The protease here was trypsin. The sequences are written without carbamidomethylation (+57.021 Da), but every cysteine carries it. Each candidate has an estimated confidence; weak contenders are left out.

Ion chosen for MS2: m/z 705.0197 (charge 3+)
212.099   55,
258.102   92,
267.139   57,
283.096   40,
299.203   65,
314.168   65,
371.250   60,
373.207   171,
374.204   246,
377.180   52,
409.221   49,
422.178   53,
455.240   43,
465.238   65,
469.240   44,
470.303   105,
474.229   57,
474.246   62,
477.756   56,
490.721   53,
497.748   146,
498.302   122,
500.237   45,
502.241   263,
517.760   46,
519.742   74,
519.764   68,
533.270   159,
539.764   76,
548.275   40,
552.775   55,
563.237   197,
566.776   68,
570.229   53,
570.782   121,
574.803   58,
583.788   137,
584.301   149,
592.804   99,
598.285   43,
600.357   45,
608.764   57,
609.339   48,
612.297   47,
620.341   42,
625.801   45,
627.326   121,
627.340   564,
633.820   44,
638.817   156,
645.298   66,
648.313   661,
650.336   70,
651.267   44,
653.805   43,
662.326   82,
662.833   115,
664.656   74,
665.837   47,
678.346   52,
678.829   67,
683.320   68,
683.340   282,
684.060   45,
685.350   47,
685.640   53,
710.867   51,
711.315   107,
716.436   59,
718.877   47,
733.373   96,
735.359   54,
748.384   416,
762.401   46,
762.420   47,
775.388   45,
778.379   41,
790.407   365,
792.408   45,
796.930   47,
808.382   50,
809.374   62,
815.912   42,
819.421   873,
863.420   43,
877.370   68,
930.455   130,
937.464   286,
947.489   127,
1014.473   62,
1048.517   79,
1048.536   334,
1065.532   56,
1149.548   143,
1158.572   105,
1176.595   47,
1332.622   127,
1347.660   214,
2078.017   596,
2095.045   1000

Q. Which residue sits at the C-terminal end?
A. The residue is lysine (K).

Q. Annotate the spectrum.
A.
| m/z | ion |
|---|---|
| 373.207 | y3 +PEK |
| 502.241 | y4 +E |
| 748.384 | y6 +VF |
| 819.421 | y7 +A |
| 947.489 | y8 +Q |
| 474.246 | y8(2+) |
| 1048.536 | y9 +T |
| 1176.595 | y10 +Q |
| 662.326 | y11(2+) +F |
| 808.382 | y13(2+) +EY |
| 299.203 | b3 +KVA |
| 498.302 | b6 +AGA |
| 627.340 | b7 +E |
| 790.407 | b8 +Y |
| 937.464 | b9 +F |
| 469.240 | b9(2+) |
| 1065.532 | b10 +Q |
| 533.270 | b10(2+) |
| 583.788 | b11(2+) +T |
| 683.340 | b13(2+) +QA |
| 930.455 | y8-17 |
| 465.238 | y8-18(2+) |
| 1158.572 | y10-18 |
| 735.359 | y12-17(2+) |
| 863.420 | y15-18(2+) |
| 609.339 | b7-18 |
| 1048.517 | b10-17 |
| 1149.548 | b11-17 |
| 638.817 | b12-18(2+) |
| 1347.660 | b13-18 |
| 470.303 | a6 |
| 377.180 | internal FQT |
| 662.833 | y11(2+) M+1 |

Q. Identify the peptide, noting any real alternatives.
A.
1. KVAAGAEYFQTQAVFEPEK	99%

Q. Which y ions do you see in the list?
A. y3, y4, y6, y7, y8, y9, y10, y11 and y13.

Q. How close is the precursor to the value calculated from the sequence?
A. Theory gives m/z 705.0249; the error is then -7.3 ppm.

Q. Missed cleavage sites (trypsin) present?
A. Yes: after K1 (1 in all).

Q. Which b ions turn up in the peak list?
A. b3, b6, b7, b8, b9, b10, b11 and b13.